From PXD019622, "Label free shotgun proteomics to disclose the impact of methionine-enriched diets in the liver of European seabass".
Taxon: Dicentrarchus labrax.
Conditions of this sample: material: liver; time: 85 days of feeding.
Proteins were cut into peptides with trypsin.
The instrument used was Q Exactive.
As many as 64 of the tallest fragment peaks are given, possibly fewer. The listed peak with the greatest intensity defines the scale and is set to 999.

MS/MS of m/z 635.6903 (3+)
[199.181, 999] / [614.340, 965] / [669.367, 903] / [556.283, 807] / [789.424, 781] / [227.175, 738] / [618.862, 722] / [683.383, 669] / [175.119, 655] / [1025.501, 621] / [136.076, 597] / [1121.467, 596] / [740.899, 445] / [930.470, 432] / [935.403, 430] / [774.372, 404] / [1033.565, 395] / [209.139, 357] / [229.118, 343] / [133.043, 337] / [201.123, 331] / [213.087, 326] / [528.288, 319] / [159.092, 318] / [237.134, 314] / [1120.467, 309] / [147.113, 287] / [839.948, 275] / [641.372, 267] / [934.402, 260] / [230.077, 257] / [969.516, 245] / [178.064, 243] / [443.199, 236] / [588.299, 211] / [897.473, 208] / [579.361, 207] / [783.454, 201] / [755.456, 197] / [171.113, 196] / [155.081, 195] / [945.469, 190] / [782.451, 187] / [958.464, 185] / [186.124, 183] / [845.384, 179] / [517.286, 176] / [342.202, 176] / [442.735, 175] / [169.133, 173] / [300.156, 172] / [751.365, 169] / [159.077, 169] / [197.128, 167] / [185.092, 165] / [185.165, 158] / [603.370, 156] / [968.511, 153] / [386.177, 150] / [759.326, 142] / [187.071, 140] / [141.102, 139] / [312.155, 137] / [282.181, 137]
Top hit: LLTPDEPAGLYRPPLPR
How sure: strong
Modified residues: none
Formula: C88H141N23O24
Theoretical neutral mass: 1904.0520 Da
Explained intensity: 28%
Cleavages seen: 7 of 16
Precursor neutral mass: 1904.049 Da
Marked peaks:
[199.181, 999] a2 / [614.340, 965] n/a / [669.367, 903] n/a / [556.283, 807] n/a / [789.424, 781] y14^2 / [227.175, 738] b2 / [618.862, 722] y11^2 / [683.383, 669] y12^2 / [175.119, 655] y1 / [1025.501, 621] n/a / [136.076, 597] immonium Y / [1121.467, 596] n/a / [740.899, 445] y13^2 / [930.470, 432] n/a / [935.403, 430] n/a / [774.372, 404] n/a / [1033.565, 395] n/a / [209.139, 357] n/a / [229.118, 343] n/a / [133.043, 337] n/a / [201.123, 331] n/a / [213.087, 326] n/a / [528.288, 319] n/a / [159.092, 318] n/a / [237.134, 314] n/a / [1120.467, 309] n/a / [147.113, 287] n/a / [839.948, 275] y15^2 / [641.372, 267] n/a / [934.402, 260] n/a / [230.077, 257] n/a / [969.516, 245] n/a / [178.064, 243] n/a / [443.199, 236] n/a / [588.299, 211] n/a / [897.473, 208] n/a / [579.361, 207] y5 / [783.454, 201] n/a / [755.456, 197] n/a / [171.113, 196] n/a / [155.081, 195] n/a / [945.469, 190] n/a / [782.451, 187] n/a / [958.464, 185] n/a / [186.124, 183] n/a / [845.384, 179] n/a / [517.286, 176] n/a / [342.202, 176] n/a / [442.735, 175] n/a / [169.133, 173] n/a / [300.156, 172] n/a / [751.365, 169] n/a / [159.077, 169] n/a / [197.128, 167] n/a / [185.092, 165] n/a / [185.165, 158] n/a / [603.370, 156] n/a / [968.511, 153] n/a / [386.177, 150] n/a / [759.326, 142] n/a / [187.071, 140] n/a / [141.102, 139] n/a / [312.155, 137] n/a / [282.181, 137] n/a